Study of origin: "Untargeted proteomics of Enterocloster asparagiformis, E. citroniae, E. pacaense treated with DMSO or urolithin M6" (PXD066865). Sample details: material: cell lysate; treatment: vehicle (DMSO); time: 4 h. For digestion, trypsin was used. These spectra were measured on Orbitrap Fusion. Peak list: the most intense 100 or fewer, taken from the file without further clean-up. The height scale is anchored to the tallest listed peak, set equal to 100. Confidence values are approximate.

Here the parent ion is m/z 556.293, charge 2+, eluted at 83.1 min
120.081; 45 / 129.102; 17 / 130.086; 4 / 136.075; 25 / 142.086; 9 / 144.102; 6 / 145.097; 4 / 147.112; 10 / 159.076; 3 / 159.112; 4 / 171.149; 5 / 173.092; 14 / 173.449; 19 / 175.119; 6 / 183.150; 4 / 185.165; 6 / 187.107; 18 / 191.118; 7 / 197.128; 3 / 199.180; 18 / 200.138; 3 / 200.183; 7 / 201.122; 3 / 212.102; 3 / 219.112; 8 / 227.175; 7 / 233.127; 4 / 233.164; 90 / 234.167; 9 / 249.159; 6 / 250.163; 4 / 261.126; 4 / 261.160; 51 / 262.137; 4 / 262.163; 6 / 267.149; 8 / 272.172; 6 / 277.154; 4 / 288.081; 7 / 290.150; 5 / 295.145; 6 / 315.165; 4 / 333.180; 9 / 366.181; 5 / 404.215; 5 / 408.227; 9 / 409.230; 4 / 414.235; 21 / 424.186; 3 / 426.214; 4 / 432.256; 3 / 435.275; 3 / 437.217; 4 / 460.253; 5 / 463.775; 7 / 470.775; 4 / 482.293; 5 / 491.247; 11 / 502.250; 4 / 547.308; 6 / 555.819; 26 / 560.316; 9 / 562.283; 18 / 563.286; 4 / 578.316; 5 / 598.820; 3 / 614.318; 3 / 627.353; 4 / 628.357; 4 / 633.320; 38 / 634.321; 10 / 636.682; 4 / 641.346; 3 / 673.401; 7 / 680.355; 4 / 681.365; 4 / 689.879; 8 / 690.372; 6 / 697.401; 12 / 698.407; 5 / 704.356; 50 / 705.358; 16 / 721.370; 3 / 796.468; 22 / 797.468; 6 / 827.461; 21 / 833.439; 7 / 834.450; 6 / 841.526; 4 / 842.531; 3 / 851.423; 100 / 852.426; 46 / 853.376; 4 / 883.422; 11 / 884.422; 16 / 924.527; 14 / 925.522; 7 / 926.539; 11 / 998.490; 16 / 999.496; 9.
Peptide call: IFFAAASAADK - 0.99
Modified residues: none
Formula: C52H78N12O15
Calculated mass: 1110.5710 Da
Backbone bonds with an ion: 10 of 10
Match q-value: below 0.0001
Precursor neutral mass: 1110.571 Da
Stretches of unproven order: none
Explained peaks: 120.081 [imm F]; 129.102 [y1-H2O]; 130.086 [y1-NH3]; 147.112 [y1]; 159.076 [int(AS)]; 191.118 [int(FA-CO)]; 219.112 [int(FA)]; 233.164 [a2]; 234.167 [a2 isotope]; 261.160 [b2]; 262.137 [y2]; 262.163 [b2 isotope]; 267.149 [int(FF-CO)]; 290.150 [int(FAA)]; 295.145 [int(FF)]; 315.165 [y3-H2O]; 333.180 [y3]; 366.181 [int(FFA)]; 404.215 [y4]; 408.227 [b3]; 409.230 [b3 isotope]; 426.214 [y9++]; 437.217 [int(FFAA)]; 491.247 [y5]; 562.283 [y6]; 563.286 [y6 isotope]; 633.320 [y7]; 634.321 [y7 isotope]; 704.356 [y8]; 705.358 [y8 isotope]; 851.423 [y9]; 852.426 [y9 isotope]; 998.490 [y10]; 999.496 [y10 isotope]